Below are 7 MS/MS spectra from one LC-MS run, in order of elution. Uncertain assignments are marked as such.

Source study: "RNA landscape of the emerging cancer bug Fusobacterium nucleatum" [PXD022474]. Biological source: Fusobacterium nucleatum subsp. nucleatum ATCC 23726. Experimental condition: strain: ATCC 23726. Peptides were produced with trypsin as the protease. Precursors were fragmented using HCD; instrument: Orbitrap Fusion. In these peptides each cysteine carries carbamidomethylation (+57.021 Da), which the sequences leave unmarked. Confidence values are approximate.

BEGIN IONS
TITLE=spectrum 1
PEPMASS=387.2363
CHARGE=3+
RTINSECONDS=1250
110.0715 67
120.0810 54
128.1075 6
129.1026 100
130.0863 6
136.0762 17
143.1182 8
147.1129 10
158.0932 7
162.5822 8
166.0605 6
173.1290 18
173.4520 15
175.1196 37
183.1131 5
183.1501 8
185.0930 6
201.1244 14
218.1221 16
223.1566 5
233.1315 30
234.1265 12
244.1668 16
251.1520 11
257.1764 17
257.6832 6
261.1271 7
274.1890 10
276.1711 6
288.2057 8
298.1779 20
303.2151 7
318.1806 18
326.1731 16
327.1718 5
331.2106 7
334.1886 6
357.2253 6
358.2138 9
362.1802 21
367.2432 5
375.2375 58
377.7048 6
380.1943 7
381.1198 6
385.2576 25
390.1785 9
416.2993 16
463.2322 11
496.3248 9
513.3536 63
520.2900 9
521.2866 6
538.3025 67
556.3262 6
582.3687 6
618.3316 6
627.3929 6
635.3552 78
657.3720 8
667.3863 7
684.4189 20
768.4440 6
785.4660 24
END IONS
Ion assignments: y1 147.1129, y2 303.2151, y3 416.2993, y4 513.3536, y4^2 257.1764, y5 627.3929, y6 684.4189, y7 785.4660, b2 276.1711, b3 375.2375, y1-H2O 129.1026, y1-NH3 130.0863, y4-NH3 496.3248, y6-NH3 667.3863, y7-NH3 768.4440, b3-H2O 357.2253, b3-NH3 358.2138, internal PLR 367.2432, F immonium 120.0810
Rank 1: FKVTGNPLRK
ID confidence: 99%
Lower-ranked matches: none
Formula: C53H90N16O13
Matched intensity: 38%

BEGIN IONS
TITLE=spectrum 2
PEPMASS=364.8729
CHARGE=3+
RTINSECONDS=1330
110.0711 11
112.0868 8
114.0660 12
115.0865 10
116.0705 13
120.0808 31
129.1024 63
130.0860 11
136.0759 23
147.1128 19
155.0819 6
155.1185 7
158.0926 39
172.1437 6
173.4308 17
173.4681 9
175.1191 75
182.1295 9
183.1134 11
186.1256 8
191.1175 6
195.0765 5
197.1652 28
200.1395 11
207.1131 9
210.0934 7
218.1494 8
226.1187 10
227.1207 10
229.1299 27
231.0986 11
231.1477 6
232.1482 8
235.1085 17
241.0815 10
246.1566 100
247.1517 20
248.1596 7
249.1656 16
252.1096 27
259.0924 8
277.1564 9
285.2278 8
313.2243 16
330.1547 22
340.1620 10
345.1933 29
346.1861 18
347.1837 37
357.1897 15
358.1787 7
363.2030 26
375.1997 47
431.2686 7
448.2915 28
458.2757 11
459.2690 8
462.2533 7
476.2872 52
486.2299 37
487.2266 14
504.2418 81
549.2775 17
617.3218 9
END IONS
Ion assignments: y1 175.1191, y2 246.1566, y3 375.1997, y4 504.2418, y5 617.3218, b2 200.1395, b3 363.2030, b4 476.2872, y1-NH3 158.0926, y2-NH3 229.1299, y3-H2O 357.1897, y4-H2O 486.2299, b2-H2O 182.1295, b2-NH3 183.1134, b3-H2O 345.1933, b4-H2O 458.2757, a2 172.1437, a4 448.2915, internal AY-CO 207.1131, internal EE-CO 231.0986, internal AY 235.1085, internal EE-H2O 241.0815, internal EE 259.0924, internal YL 277.1564, R-NH3 immonium 112.0868, Y immonium 136.0759
Rank 1: KAYLIEEAR
ID confidence: 99%
Lower-ranked matches: none
Formula: C49H81N13O15
Matched intensity: 56%

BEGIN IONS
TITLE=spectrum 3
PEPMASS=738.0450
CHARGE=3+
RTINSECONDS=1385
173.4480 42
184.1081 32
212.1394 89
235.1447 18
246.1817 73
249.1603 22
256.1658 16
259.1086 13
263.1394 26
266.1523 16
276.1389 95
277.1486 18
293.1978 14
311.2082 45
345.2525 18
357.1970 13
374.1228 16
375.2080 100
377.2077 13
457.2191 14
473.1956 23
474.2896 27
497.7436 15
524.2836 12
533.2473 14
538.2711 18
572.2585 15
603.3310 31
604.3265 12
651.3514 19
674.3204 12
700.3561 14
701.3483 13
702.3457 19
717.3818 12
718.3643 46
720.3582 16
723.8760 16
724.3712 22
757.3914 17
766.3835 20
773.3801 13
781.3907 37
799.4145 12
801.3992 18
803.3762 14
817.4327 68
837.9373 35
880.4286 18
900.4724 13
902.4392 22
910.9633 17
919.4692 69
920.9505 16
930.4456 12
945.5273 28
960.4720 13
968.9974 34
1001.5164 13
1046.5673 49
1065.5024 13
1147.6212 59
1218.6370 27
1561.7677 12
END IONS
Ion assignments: y2 246.1817, y3 345.2525, y4 474.2896, y5 603.3310, y6 718.3643, y7 817.4327, y8 945.5273, y9 1046.5673, y10 1147.6212, y11 1218.6370, y13^2 723.8760, y14 1561.7677, y14^2 781.3907, y15^2 837.9373, y16^2 919.4692, y17^2 968.9974, b2 276.1389, b3 375.2080, b4 538.2711, b5 651.3514, b6 766.3835, b7 880.4286, b8^2 497.7436, b9 1065.5024, b9^2 533.2473, y6-H2O 700.3561, y6-NH3 701.3483, y7-H2O 799.4145, y16-NH3^2 910.9633, y17-NH3^2 960.4720, b2-CH4SO 212.1394, b2-NH3 259.1086, b3-CH4SO 311.2082, b3-H2O 357.1970, internal VY-CO 235.1447, internal VY 263.1394, internal DEE 374.1228, y13^2 M+1 724.3712
Rank 1: M[+15.9949]KVYLDNNATTKVDEEVVK
ID confidence: 99%
Lower-ranked matches: none
Formula: C95H158N24O34S
Matched intensity: 74%

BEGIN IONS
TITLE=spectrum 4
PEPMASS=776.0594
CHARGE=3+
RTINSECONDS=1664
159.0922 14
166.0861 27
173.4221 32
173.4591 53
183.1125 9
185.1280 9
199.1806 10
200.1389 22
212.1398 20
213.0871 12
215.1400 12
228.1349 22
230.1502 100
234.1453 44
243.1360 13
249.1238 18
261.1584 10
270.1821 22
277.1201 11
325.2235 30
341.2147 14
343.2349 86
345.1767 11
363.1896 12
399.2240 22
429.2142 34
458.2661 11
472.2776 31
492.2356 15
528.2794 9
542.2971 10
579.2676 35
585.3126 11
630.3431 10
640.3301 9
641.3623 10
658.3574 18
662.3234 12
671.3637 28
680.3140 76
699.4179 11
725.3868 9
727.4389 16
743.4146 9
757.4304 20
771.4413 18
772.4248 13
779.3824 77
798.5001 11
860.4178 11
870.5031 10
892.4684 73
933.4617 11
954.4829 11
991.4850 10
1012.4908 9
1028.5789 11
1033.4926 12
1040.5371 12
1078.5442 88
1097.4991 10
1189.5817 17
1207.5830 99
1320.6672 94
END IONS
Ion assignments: y2 234.1453, y8 991.4850, y15^2 933.4617, y17^2 1040.5371, b10 1207.5830, y4-H2O 458.2661, b2-CH4SO 183.1125, b10-H2O 1189.5817, W immonium 159.0922
Rank 1: VM[+15.9949]TIFIENDKKEEWAELSK
ID confidence: 90%
Lower-ranked matches: none
Formula: C104H164N24O34S
Matched intensity: 14%

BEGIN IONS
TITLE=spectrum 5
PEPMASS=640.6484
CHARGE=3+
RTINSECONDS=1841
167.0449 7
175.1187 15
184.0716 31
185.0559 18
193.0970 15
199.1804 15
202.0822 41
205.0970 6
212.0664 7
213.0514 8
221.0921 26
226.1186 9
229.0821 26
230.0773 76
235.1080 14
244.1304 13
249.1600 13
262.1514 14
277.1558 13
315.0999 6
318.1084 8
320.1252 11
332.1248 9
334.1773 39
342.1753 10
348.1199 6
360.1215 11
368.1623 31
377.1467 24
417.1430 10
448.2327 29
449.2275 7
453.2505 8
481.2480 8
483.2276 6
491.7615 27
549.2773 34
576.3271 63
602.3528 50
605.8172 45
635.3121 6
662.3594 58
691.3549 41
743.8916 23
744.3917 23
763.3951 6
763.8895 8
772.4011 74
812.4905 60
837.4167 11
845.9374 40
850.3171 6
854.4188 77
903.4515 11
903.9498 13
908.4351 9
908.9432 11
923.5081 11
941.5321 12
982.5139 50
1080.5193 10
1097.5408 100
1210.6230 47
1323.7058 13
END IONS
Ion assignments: y1 175.1187, y2 262.1514, y3 448.2327, y4 576.3271, y5 691.3549, y6 854.4188, y7 982.5139, y7^2 491.7615, y8 1097.5408, y8^2 549.2773, y9 1210.6230, y9^2 605.8172, y10 1323.7058, y10^2 662.3594, y11^2 743.8916, y12^2 772.4011, y13^2 845.9374, y14^2 903.4515, b2 230.0773, b3 377.1467, y8-NH3 1080.5193, y12-H2O^2 763.3951, y12-NH3^2 763.8895, y13-NH3^2 837.4167, b2-H2O 212.0664, b2-NH3 213.0514, b3-NH3 360.1215, b4-NH3 417.1430, a2 202.0822, internal GY-CO 193.0970, internal FG 205.0970, internal GY 221.0921, internal DK 244.1304, internal YL-CO 249.1600, internal YL 277.1558, internal DFG 320.1252, internal GYL 334.1773, internal FGY 368.1623, internal FGYL 481.2480, y11^2 M+1 744.3917, y14^2 M+1 903.9498
Rank 1: NDFGYLIDKYDKWSR
ID confidence: 50%
Lower-ranked matches: NDFGYIIDKYDKWSR [50%]
These differ only by I and L, which have the same mass.

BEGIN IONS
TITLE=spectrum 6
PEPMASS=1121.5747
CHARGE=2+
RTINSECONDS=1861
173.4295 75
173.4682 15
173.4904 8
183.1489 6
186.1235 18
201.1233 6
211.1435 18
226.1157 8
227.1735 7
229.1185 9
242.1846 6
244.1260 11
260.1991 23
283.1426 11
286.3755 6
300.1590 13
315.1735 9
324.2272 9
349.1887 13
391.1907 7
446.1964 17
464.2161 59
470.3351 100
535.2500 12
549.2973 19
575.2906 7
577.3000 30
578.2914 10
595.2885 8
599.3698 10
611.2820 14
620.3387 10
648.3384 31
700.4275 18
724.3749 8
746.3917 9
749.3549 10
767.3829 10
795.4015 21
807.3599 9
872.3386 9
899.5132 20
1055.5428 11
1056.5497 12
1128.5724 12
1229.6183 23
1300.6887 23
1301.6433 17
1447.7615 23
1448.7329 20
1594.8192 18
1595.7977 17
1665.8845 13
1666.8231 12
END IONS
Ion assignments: y2 260.1991, y4 470.3351, y5 599.3698, y6 700.4275, y8 899.5132, y10 1128.5724, y11 1229.6183, y12 1300.6887, y13 1447.7615, y13^2 724.3749, y14 1594.8192, b3 349.1887, b4 464.2161, b5 577.3000, b6 648.3384, b7 795.4015, b4-H2O 446.1964, a6 620.3387, internal PL-CO 183.1489, internal GK 186.1235, internal DI-CO 201.1233, internal PL 211.1435, internal DI 229.1185, internal DIA 300.1590, internal PLL 324.2272
Rank 1: YGKDIAFFATNDAQTEPLLK
ID confidence: 85%
Lower-ranked matches: YGKDIAFFATNDAQTEPLIK [15%]
These differ only by I and L, which have the same mass.
Formula: C103H156N24O32
Matched intensity: 59%

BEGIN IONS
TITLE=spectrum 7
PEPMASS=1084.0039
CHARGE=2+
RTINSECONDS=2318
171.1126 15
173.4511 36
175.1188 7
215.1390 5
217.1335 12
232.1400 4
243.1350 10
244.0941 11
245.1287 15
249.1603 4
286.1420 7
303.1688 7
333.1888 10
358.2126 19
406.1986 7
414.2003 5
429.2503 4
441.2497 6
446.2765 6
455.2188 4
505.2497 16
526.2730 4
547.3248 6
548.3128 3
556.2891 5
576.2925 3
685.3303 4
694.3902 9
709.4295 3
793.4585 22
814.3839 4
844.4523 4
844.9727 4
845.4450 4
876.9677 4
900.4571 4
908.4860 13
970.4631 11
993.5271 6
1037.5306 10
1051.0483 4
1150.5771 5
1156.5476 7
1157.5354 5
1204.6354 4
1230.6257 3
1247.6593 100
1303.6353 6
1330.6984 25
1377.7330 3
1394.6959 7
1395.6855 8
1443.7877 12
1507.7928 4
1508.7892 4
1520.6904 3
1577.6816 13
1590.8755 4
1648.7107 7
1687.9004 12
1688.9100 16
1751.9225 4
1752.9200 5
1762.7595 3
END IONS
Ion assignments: y1 175.1188, y4 556.2891, y5 685.3303, y6 814.3839, y8 970.4631, y9 1156.5476, y10 1303.6353, y12 1520.6904, y13 1577.6816, y14 1648.7107, b2 243.1350, b3 406.1986, a2 215.1390
Rank 1: EIYLAGGCFWGVEEYFAR
ID confidence: 90%
Lower-ranked matches: none
Formula: C102H139N23O28S
Matched intensity: 15%